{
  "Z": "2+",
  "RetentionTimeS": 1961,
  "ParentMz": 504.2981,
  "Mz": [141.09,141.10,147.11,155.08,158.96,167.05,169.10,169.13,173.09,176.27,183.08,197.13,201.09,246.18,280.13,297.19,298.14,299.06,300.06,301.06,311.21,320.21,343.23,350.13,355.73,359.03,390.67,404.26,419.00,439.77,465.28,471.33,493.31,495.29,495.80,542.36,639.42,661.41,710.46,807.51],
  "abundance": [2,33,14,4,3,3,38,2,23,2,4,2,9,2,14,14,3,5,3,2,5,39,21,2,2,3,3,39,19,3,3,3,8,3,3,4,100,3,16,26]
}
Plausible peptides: {"EAPAPAKPVK": "99%"}
Modifications: none
Theoretical neutral mass: 1006.5811 Da
Protein match: Uncharacterized protein (Bd0952, Q6MPA7)
Species: Bdellovibrio bacteriovorus
Observed mass: 1006.582 Da
Stretches of unproven order: none
What each peak is:
141.10	int. AP-CO
147.11	y1+
169.10	int. AP
169.13	int. PV-CO
173.09	a2+
183.08	b2-H2O+
197.13	int. PV
201.09	b2+
246.18	y2+
280.13	b3-H2O+
297.19	int. PAK
298.14	b3+
320.21	y6++
343.23	y3+
355.73	y7++
404.26	y8++
439.77	y9++
465.28	int. PAPAK
471.33	y4+
493.31	int. PAKPV
495.29	p-H2O++
495.80	p-H2O++ isotope
542.36	y5+
639.42	y6+
710.46	y7+
807.51	y8+

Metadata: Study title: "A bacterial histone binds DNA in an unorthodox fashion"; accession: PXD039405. The sample: organism: Bdellovibrio bacteriovorus; material: cells; extract: whole cell extract; method: Q Exactive, HCD, 120 min gradient. enzyme=trypsin. Tandem mass spectra were obtained by HCD.